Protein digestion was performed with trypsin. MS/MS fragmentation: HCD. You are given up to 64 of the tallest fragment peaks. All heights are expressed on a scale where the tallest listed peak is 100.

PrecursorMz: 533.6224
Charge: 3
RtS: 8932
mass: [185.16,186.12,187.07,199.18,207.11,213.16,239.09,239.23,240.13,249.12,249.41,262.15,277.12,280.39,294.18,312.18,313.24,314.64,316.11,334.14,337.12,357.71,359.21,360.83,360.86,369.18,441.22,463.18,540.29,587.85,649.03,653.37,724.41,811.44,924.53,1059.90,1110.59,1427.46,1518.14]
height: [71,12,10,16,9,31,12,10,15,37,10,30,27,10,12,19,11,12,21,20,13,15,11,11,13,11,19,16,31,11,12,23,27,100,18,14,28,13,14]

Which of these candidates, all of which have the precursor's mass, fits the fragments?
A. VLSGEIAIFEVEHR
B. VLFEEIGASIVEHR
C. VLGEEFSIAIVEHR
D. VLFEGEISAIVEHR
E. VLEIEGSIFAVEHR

D fits best. Count of matched b and y ions: 4 for A, 7 for B, 7 for C, 9 for D and 4 for E.

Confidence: 99%
Identified fragments: a2 = 185.16, internal-EG = 187.07, b2 = 213.16, internal-FE-28 = 249.12, internal-FE = 277.12, y2 = 312.18, internal-EGE = 316.11, internal-FEG = 334.14, y3 = 441.22, internal-FEGE = 463.18, y4 = 540.29, y5 = 653.37, y6 = 724.41, y7 = 811.44, y8 = 924.53, y10 = 1110.59